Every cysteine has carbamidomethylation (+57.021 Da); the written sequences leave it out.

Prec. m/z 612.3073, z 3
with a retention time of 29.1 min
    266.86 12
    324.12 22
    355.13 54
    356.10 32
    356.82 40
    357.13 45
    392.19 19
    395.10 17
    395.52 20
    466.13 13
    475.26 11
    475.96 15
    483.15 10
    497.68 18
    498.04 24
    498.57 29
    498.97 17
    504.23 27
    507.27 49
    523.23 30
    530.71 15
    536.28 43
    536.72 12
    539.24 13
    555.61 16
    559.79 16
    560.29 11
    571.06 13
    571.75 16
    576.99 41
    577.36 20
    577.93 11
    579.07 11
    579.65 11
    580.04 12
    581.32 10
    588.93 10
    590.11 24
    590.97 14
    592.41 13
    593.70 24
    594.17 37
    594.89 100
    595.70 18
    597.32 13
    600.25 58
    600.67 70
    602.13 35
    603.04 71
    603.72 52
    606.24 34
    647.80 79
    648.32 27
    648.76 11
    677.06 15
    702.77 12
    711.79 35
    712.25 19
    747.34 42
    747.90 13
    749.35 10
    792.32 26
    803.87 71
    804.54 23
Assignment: EVLAQSEKTGDAVDGTSK - 99%
Theoretical neutral mass: 1833.8956 Da | Precursor mass error: +2.4 ppm | Intensity explained: 28% | Backbone bonds with an ion: 10 of 17 | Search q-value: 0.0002 | Observed mass: 1833.900 Da | Residues the ladder does not order: E1-V2, S6-K8, T9-G10, G15-K18
Peaks accounted for: y13 2+ (647.80), y16 2+ (803.87), y5 (507.27), y16 3+ (536.28), y15 2+ (747.34), y14 2+ (711.79), y6 (606.24), b5-H2O (523.23), y8 (792.32), b3-H2O (324.12), y4 (392.19), y10 2+ (475.96), b11 2+ (580.04)

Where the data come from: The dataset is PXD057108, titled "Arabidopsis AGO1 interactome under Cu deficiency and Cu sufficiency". Taxonomy: Arabidopsis thaliana. Conditions of this sample: strain: Col-0; material: seedlings; time: 12 days growth; extract: Strep-Tactin affinity purification of TST-AGO1 complexes. Digestion of the proteins employed trypsin. Which instrument and fragmentation? Orbitrap Fusion and CID. Fragment m/z values are accurate only to about 0.5.